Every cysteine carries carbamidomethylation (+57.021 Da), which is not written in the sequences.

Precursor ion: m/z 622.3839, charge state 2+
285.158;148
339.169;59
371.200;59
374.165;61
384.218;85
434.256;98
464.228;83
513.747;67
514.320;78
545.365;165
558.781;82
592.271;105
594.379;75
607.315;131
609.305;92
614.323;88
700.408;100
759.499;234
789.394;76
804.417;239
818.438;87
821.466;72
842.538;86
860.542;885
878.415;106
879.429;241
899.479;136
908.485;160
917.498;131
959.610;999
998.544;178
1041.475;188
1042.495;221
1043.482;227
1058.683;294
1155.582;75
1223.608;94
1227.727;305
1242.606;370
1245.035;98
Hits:
1. GQVVTK[hydroxyisobutyryl]TALLK (confidence 90%)
Modified residues: hydroxyisobutyrylation on K6 | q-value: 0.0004 | Protein: E3 ubiquitin-protein ligase UBR4 (Ubr4, A2AN08) | Position in protein: 4812-4822 | Measured neutral mass: 1242.753 Da
Assignments:
285.158 b3
384.218 b4
514.320 VVTK[hydroxyisobutyryl] internal
545.365 y5
759.499 y6
842.538 y7-H2O
860.542 y7
959.610 y8
1058.683 y9

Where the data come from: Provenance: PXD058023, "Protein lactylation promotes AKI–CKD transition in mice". Source organism: Mus musculus. Sample conditions: material: kidney. Enzymatic digestion was performed using trypsin. Spectra were acquired on timsTOF Pro. Where isotope peaks gave a fragment's charge, it was converted to its singly charged m/z.